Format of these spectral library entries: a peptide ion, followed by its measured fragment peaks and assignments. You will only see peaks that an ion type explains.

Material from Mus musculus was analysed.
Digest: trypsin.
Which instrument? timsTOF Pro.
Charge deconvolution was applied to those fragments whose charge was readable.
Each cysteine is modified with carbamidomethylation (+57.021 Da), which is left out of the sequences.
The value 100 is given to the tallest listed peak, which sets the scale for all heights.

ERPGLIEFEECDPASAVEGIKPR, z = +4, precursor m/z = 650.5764
341.2066 14 y6-H2O 2+
553.3054 40 b5
570.3755 20 y5
638.3955 33 a6
666.3931 69 b6
699.4138 56 y6
767.4458 31 a7
795.4358 100 b7
798.4886 31 y7
869.5223 50 y8
942.5028 18 b8
956.5511 47 y9
1027.5890 32 y10
1124.6382 67 y11
Estimated confidence: 0.98